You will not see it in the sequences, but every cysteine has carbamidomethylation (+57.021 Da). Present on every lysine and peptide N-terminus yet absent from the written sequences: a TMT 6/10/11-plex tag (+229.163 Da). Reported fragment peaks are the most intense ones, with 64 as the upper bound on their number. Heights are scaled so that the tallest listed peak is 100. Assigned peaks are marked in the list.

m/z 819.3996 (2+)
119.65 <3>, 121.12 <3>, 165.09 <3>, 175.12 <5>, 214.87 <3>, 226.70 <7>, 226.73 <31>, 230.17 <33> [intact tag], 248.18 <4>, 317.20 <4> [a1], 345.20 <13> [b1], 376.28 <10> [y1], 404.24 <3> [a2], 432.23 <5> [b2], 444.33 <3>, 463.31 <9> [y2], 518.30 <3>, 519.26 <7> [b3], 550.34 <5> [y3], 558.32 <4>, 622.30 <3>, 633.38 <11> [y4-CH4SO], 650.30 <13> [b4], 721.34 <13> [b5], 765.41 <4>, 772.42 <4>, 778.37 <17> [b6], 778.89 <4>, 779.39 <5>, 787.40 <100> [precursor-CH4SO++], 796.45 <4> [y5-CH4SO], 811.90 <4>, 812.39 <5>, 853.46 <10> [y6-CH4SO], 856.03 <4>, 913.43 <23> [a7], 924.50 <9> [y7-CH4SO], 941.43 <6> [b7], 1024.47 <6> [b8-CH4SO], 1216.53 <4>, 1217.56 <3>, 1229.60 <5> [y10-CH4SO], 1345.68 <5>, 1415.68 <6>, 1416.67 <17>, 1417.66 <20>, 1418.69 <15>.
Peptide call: DSSMAGYM[Oxidation]SSK (highly likely)
PTMs: oxidation on M8; Elemental formula: C62[13C]8H114N14[15N]2O24S2; Precursor error: +0.2 ppm; Intensity explained: 64%; Bond coverage: 10 of 10; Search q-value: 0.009; Neutral mass: 1636.785 Da

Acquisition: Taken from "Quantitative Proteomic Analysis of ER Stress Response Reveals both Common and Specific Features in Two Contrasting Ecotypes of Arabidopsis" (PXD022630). Source species: Arabidopsis thaliana. Digestion: trypsin. Measured on Q Exactive (HCD).